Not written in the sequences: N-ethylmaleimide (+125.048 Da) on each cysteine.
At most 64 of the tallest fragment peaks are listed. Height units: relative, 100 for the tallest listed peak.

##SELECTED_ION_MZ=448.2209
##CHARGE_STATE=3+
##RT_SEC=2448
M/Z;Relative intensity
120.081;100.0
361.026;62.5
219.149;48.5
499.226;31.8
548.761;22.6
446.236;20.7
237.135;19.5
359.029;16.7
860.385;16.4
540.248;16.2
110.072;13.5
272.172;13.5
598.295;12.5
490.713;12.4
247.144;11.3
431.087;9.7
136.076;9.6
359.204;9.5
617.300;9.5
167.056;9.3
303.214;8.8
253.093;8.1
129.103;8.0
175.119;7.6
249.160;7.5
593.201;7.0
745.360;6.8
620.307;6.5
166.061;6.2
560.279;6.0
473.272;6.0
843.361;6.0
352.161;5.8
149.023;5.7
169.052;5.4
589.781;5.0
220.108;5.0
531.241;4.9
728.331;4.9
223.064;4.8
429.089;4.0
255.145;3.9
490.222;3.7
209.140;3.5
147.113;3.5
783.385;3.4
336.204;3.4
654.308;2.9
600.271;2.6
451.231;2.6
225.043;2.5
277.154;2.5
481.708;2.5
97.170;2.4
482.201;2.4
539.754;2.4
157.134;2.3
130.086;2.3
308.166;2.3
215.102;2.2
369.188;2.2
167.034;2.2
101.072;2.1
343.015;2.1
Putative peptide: FVVHDQGNSSPR 99%
Chemical formula: C57H87N19O19; Monoisotopic mass: 1341.6426 Da; Error: -1.3 ppm; Bond coverage: 10 of 11; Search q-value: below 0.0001
Ion assignments: immonium F 120.081; a2 219.149; y9++ 499.226; y10++ 548.761; y4 446.236; int VH 237.135; y8 860.385; y10-NH3++ 540.248; immonium H 110.072; y2 272.172; b5 598.295; y9-NH3++ 490.713; b2 247.144; y3 359.204; y6 617.300; int HD 253.093; y1 175.119; y7 745.360; y5 560.279; y8-NH3 843.361; int VHD 352.161; y11-NH3++ 589.781; y7-NH3 728.331; y2-NH3 255.145; y9-H2O++ 490.222; int VH-CO 209.140; b7 783.385; int VVH 336.204; y6-NH3 600.271; int VVHD 451.231; y10-H2O++ 539.754; immonium Q 101.072

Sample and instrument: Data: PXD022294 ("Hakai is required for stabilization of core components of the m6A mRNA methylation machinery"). The biological material was derived from Drosophila melanogaster. Sample details: strain: S2R+; material: cells; genotype: control knockdown (lacZ dsRNA). The proteins underwent trypsin digestion. Setup: Q Exactive Plus, HCD.